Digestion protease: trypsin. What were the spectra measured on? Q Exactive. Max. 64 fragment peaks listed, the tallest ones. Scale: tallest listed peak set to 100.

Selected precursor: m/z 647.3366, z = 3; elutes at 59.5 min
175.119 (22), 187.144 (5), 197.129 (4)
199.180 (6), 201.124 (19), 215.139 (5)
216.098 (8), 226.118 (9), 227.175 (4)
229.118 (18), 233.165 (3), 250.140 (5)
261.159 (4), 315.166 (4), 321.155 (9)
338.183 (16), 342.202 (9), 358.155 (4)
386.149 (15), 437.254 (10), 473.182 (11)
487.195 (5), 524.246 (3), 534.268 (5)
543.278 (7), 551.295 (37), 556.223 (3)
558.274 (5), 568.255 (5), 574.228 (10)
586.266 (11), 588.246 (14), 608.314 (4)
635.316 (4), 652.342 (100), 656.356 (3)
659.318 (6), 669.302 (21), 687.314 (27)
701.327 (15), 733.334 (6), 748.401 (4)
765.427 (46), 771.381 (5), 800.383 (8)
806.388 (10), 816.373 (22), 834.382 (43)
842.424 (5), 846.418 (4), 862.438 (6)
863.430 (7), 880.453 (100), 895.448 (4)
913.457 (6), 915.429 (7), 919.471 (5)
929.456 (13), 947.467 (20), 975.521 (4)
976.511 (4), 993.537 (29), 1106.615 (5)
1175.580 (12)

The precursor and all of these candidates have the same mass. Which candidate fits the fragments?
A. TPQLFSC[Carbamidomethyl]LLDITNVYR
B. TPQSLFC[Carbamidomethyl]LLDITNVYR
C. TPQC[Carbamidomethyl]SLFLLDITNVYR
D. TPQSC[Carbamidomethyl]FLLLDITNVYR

Answer C: TPQC[Carbamidomethyl]SLFLLDITNVYR.

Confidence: very strong, 99%
Identified fragments: 175.119 is y_1 | 338.183 is y_2 | 437.254 is y_3 | 551.295 is y_4 | 652.342 is y_5 | 765.427 is y_6 | 880.453 is y_7 | 993.537 is y_8 | 1106.615 is y_9 | 487.195 is b_4 | 574.228 is b_5 | 687.314 is b_6 | 834.382 is b_7 | 947.467 is b_8 | 1175.580 is b_10 | 321.155 is y_2-17 | 534.268 is y_4-17 | 635.316 is y_5-17 | 748.401 is y_6-17 | 862.438 is y_7-18 | 863.430 is y_7-17 | 975.521 is y_8-18 | 976.511 is y_8-17 | 556.223 is b_5-18 | 669.302 is b_6-18 | 816.373 is b_7-18 | 929.456 is b_8-18 | 659.318 is a_6 | 806.388 is a_7 | 919.471 is a_8 | 199.180 is internal LL-28 | 201.124 is internal SL | 216.098 is internal TN | 226.118 is internal PQ | 227.175 is internal LL | 229.118 is internal LD | 233.165 is internal LF-28 | 261.159 is internal LF | 315.166 is internal TNV | 342.202 is internal LLD | 386.149 is internal PQC[Carbamidomethyl] | 473.182 is internal PQC[Carbamidomethyl]S | 586.266 is internal PQC[Carbamidomethyl]SL | 733.334 is internal PQC[Carbamidomethyl]SLF
Another precursor seems to contribute: LTEAQLDAALDVLSM[Oxidation]THP, 3+, precursor 647.66. Ions: 215.139 is b_2 | 543.278 is b_5 | 588.246 is y_5 | 701.327 is y_6 | 842.424 is b_8 | 915.429 is y_8